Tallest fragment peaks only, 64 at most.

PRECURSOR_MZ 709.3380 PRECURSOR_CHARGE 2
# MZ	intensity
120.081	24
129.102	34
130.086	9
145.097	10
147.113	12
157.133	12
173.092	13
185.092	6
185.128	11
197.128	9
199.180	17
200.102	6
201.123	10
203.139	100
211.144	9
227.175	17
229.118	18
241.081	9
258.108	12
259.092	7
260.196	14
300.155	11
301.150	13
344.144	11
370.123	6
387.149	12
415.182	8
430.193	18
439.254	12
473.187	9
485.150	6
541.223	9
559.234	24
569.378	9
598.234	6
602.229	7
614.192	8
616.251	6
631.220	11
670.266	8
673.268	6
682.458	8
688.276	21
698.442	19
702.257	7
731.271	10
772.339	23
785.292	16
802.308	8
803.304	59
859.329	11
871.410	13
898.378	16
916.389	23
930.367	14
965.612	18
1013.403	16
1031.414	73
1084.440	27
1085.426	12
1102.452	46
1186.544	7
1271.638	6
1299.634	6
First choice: TAQEEEDLDALLA
Match confidence: confident, 99%
Other candidates: none
Monoisotopic mass: 1416.6620 Da; Precursor error: -0.4 ppm; Matched intensity: 65%; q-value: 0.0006; Observed mass: 1416.661 Da; Peptide ends: one end was not made by the enzyme
Peaks accounted for: 145.10: a2; 173.09: b2; 185.13: y2-H2O; 199.18: int LL-CO; 200.10: int AQ; 201.12: int DL-CO; 203.14: y2; 227.18: int LL; 229.12: int DL; 241.08: int EE-H2O; 258.11: int QE; 259.09: int EE; 300.16: int LDA; 301.15: b3; 344.14: int DLD; 387.15: int QEE; 415.18: int DLDA; 430.19: b4; 473.19: int EDLD; 541.22: b5-H2O; 559.23: b5; 670.27: b6-H2O; 688.28: b6; 785.29: b7-H2O; 803.30: b7; 898.38: b8-H2O; 916.39: b8; 1013.40: b9-H2O; 1031.41: b9; 1084.44: b10-H2O; 1085.43: b10-NH3; 1102.45: b10

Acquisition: The analysed material came from Marchantia polymorpha. Enzyme used for proteolysis: trypsin. Setup: Orbitrap Exploris 480, HCD.